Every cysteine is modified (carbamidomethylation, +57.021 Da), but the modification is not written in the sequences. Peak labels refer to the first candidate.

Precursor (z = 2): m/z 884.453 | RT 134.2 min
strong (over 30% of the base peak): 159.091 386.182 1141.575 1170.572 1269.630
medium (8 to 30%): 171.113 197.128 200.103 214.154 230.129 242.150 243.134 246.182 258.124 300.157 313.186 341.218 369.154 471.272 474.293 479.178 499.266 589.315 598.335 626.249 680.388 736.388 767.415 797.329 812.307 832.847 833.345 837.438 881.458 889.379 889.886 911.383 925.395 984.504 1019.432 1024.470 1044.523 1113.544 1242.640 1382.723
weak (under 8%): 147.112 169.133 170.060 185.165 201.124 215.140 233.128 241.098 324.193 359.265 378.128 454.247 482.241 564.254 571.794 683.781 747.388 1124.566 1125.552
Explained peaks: y1 147.112, immonium W 159.091, int. AQ 200.103, int. QL-CO 214.154, a2 230.129, int. QL 242.150, y2 246.182, b2 258.124, int. AQL 313.186, int. QLV 341.218, y3 359.265, b3-NH3 369.154, int. FDD 378.128, b3 386.182, a4 471.272, y4 474.293, int. TFDD 479.178, b4-NH3 482.241, b4 499.266, y5 589.315, b5 598.335, y6 736.388, y13-NH3++ 747.388, y7 837.438, y8 984.504, y9 1113.544, y10 1170.572, y11 1269.630, y12 1382.723
Likeliest peptide: WAQLVGEFTFDDIVK
Certainty: confident, 99%
Mods: none
Matched intensity: 62%
Cleavages seen: 13 of 14
Measured neutral mass: 1766.891 Da
Stretches of unproven order: W1-A2

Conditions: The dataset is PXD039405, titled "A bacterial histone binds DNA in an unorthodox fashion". Sample details: organism: Bdellovibrio bacteriovorus; material: cells; extract: whole cell extract; method: Q Exactive, HCD, 120 min gradient. Enzyme: trypsin. The method of fragmentation was HCD.